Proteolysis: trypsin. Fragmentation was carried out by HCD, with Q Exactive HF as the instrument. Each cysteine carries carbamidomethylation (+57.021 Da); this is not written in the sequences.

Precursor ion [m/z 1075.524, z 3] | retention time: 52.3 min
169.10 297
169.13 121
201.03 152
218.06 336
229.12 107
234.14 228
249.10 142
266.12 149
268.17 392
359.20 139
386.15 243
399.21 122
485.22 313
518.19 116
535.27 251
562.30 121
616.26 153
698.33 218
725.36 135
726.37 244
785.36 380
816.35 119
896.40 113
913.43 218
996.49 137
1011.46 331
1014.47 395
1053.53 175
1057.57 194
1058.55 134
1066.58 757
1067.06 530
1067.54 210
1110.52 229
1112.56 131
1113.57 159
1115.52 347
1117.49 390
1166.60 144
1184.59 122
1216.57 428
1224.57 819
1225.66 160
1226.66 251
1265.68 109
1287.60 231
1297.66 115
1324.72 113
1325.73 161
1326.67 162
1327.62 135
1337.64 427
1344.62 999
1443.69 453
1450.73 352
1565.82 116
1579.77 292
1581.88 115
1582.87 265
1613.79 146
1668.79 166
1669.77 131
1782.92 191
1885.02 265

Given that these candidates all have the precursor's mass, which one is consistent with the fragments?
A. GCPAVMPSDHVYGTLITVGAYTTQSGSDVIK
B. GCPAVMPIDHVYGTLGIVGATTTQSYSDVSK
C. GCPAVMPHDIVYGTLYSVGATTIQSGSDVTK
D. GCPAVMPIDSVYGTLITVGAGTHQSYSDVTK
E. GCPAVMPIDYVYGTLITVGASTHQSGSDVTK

Choice B, GCPAVMPIDHVYGTLGIVGATTTQSYSDVSK.

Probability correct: 99%
Matched peaks: y13+ at 1344.62, y14+ at 1443.69, y11+ at 1216.57, y9+ at 1014.47, PAV internal at 268.17, y7+ at 785.36, y10+ at 1115.52, b2+ at 218.06, b5+ at 485.22, y5+ at 535.27, b4+ at 386.15, y12+ at 1287.60, y2+ at 234.14, y6+ at 698.33, y8+ at 913.43, b16+ at 1668.79, b6+ at 616.26, y16+ at 1613.79, PIDHVY internal at 725.36, PAVM internal at 399.21, PIDHV internal at 562.30, y8-NH3+ at 896.40